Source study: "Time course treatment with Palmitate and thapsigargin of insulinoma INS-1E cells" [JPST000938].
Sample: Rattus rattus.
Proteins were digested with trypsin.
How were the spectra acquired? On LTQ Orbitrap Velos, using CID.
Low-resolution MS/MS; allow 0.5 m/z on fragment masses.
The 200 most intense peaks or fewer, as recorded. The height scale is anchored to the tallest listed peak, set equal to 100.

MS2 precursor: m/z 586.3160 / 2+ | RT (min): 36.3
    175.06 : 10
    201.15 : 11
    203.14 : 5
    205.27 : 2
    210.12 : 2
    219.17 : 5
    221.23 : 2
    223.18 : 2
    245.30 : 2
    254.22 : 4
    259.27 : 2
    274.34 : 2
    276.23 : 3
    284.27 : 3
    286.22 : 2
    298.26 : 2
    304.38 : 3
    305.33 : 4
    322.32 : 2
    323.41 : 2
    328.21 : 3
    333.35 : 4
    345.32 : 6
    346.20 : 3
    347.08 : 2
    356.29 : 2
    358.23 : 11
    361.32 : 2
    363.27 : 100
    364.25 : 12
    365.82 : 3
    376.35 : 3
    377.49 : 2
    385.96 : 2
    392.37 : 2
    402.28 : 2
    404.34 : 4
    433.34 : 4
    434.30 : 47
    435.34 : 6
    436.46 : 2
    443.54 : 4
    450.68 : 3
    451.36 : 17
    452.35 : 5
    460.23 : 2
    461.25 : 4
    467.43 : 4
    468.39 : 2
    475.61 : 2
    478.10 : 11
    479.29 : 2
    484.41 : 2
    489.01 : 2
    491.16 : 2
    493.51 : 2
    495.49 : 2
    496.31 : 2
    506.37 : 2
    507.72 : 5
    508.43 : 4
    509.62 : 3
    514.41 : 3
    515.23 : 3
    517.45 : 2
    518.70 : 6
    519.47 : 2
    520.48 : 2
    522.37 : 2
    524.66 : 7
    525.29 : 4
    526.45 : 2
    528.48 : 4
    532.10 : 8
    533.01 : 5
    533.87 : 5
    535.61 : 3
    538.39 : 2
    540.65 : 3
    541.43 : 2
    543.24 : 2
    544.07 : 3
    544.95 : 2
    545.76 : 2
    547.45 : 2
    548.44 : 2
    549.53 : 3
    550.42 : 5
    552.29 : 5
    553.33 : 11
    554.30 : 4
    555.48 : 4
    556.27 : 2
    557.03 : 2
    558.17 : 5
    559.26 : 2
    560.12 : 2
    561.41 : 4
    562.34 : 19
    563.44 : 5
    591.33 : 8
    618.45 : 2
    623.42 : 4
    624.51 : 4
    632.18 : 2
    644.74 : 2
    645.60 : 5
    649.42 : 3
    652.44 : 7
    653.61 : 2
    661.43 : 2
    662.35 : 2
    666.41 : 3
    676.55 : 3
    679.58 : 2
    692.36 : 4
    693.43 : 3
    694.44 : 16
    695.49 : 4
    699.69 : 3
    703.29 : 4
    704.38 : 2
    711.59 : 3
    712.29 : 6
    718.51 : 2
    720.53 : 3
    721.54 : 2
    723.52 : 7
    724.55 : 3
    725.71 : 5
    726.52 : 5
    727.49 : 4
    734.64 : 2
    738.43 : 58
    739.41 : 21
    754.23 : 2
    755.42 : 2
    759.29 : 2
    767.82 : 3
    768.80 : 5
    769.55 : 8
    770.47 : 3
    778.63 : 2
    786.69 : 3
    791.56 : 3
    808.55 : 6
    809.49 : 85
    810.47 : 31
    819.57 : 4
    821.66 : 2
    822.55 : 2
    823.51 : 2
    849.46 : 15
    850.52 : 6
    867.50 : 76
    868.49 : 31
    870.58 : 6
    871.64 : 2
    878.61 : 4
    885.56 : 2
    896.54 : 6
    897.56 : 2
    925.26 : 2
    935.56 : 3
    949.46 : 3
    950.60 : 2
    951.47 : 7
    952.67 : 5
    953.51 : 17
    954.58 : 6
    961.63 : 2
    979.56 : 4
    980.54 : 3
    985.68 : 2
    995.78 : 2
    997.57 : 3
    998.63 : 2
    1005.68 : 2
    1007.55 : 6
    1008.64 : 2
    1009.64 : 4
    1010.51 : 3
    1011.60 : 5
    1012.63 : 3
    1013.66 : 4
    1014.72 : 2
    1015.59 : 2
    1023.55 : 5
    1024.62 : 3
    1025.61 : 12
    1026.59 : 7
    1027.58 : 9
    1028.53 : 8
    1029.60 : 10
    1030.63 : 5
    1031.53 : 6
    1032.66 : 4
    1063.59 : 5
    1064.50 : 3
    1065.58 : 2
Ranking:
#1 [iTRAQ8plex]-EFLDSTR [near certain, 99%]
Monoisotopic mass: 1170.6188 Da; Bond coverage: 6 of 6; From protein: PML nuclear body scaffold (Pml, F1M589); Protein positions: 198-204; Neutral mass: 1170.617 Da; Order taken from the database: none
Peak annotations: y1 at 175.06 | y2 at 276.23 | y3 at 363.27 | y3+i at 364.25 | b1 at 434.30 | b1+i at 435.34 | y4-H2O at 460.23 | a2 at 553.33 | y5 at 591.33 | a3 at 666.41 | b3 at 694.44 | b3+i at 695.49 | y6 at 738.43 | y6+i at 739.41 | b4 at 809.49 | b4+i at 810.47 | b5 at 896.54 | b5+i at 897.56 | b6-H2O at 979.56 | b6-H2O+i at 980.54 | b6 at 997.57 | b6+i at 998.63